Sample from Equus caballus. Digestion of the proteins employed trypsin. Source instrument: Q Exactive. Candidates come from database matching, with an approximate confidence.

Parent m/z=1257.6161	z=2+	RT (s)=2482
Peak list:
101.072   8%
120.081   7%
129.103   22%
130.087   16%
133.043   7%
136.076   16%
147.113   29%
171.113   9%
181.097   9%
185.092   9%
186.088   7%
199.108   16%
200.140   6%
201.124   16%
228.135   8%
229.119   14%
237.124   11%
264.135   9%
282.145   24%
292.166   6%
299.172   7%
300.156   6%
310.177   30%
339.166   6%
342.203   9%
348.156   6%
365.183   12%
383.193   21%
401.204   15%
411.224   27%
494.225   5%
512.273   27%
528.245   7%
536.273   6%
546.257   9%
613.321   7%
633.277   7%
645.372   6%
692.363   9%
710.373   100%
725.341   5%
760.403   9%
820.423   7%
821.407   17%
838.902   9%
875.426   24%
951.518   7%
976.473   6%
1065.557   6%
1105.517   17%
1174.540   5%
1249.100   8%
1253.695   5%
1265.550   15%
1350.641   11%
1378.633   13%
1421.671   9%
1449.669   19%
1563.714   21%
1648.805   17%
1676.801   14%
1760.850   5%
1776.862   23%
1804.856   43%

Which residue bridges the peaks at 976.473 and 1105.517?
Delta = 129.044; match: glutamate (E) (residue mass 129.043).

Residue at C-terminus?
Lysine (K).

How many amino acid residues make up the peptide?
It has 21 residues.

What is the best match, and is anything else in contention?
DLLFRDDTEC(+57.02)LANLQPTTTYK
Estimated probability: 0.99
Alternative assignments: -

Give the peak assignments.
Q immonium: 101.07
F immonium: 120.08
y1-H2O: 129.10
y1-NH3: 130.09
C(cam) immonium: 133.04
Y immonium: 136.08
y1: 147.11
int PT-CO: 171.11
int PT-H2O: 181.10
int AN: 186.09
int PT: 199.11
int NL-CO: 200.14
a2: 201.12
int NL: 228.14
b2: 229.12
int PTT-H2O: 282.15
y2-H2O: 292.17
int LAN: 299.17
int PTT: 300.16
y2: 310.18
b3: 342.20
int PTTT: 401.20
y3: 411.22
y4: 512.27
y5: 613.32
b10 2+: 633.28
b5: 645.37
y6-H2O: 692.36
y6: 710.37
b12 2+: 725.34
b6: 760.40
y7-H2O: 820.42
y7-NH3: 821.41
b14 2+: 838.90
b7: 875.43
y8: 951.52
b8: 976.47
y9: 1065.56
b9: 1105.52
parent-NH3 2+: 1249.10
b10: 1265.55
a11: 1350.64
b11: 1378.63
a12: 1421.67
b12: 1449.67
b13: 1563.71
a14: 1648.81
b14: 1676.80
a15: 1776.86
b15: 1804.86

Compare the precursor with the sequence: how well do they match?
Referenced to the computed m/z of 1257.6127, the error is +2.7 ppm.